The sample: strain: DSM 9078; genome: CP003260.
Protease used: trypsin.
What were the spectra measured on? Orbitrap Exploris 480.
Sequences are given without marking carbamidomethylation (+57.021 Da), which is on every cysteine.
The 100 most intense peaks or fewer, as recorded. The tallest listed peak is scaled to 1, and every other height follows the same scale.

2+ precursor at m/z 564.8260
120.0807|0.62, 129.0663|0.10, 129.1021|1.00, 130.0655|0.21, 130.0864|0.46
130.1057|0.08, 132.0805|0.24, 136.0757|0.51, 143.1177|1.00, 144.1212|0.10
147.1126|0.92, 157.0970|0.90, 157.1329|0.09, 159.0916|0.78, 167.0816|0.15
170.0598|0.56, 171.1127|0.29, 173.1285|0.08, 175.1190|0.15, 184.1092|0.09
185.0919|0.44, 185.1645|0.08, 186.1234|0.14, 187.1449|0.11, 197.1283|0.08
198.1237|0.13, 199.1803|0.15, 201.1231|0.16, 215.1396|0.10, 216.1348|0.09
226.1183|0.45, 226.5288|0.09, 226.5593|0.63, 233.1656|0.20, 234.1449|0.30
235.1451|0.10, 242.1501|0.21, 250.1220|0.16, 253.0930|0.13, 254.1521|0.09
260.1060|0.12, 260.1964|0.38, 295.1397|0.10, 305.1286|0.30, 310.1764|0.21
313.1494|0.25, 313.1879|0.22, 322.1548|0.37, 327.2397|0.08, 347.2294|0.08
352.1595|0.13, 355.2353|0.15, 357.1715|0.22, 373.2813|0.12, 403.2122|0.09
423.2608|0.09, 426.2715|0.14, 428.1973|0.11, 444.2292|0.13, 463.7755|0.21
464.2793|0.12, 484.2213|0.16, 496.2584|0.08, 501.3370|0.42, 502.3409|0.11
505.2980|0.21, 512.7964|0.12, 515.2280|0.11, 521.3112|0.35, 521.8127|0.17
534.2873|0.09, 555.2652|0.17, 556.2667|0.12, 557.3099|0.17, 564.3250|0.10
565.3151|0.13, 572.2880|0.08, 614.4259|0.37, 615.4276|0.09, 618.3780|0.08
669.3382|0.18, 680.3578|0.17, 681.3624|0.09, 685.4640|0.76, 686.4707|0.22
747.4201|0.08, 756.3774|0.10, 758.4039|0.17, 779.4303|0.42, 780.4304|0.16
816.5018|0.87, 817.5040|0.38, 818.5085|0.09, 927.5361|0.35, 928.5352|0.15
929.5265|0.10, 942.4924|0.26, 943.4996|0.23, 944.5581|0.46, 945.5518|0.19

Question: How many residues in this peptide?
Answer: It has 11 residues.

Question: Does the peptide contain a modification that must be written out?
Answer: No, none to report.

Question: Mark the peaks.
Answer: y1+ +K 147.11, y2+ +I 260.20, y3+ +I 373.28, y5+ +GA 501.34, y6+ +L 614.43, y7+ +A 685.46, y8+ +M 816.50, y9+ +Q 944.56, y10++ +P 521.31, b2+ +SP 185.09, b3+ +Q 313.15, b5+ +MA 515.23, b8+ +LGA 756.38, y1-H2O+ 129.10, y1-NH3+ 130.09, y9-NH3+ 927.54, y10-NH3++ 512.80, b2-H2O+ 167.08, b3-H2O+ 295.14, a2+ 157.10, int(ALG) 242.15, int(ALGA) 313.19, int(LGAI) 355.24, int(PQMA) 428.20, int(QMAL) 444.23, y1-H2O+ 13C 130.11, y5+ 13C 502.34, y10++ 13C 521.81, y6+ 13C 615.43, y7+ 13C 686.47, y8+ 13C 817.50, y8+ 13C2 818.51, y9-NH3+ 13C 928.54

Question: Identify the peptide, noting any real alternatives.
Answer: SPQMALGAIIK 0.99
Probably co-isolated: WYVEQLYK (2+, m/z 564.79): y2+ 310.18, y3+ 423.26, y5+ 680.36, y6+ 779.43, y7+ 942.49